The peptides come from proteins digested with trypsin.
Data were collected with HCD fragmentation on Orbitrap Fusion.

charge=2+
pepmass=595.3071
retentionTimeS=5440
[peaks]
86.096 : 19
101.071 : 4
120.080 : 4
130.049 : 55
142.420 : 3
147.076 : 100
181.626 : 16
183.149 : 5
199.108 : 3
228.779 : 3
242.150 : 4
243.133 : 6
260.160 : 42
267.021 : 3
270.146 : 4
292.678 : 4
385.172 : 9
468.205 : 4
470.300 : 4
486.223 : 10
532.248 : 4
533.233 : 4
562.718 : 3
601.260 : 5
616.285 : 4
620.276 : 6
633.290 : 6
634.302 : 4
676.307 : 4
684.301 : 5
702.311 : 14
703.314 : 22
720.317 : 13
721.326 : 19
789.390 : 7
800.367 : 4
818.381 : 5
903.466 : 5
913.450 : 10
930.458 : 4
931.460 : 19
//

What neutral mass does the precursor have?
The m/z less the proton mass (1.00728), all multiplied by 2, is 1188.600 Da.

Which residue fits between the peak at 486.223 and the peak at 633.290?
Taking the difference yields 147.067, in agreement with phenylalanine (F), residue mass 147.068.

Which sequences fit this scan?
TPTADFSPILQ
Confidence in the match: high

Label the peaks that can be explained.
imm. L/I at 86.096; imm. Q at 101.071; imm. F at 120.080; y1-NH3 at 130.049; y1 at 147.076; b2 at 199.108; y2-H2O at 242.150; y2-NH3 at 243.133; y2 at 260.160; internal PTA at 270.146; internal PTAD at 385.172; b5-H2O at 468.205; y4 at 470.300; b5 at 486.223; b6 at 633.290; b7-H2O at 702.311; b7 at 720.317; b9 at 930.458

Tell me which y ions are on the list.
y1, y2 and y4.

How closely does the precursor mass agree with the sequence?
The m/z should be 595.3086 in theory, so the error is -2.5 ppm.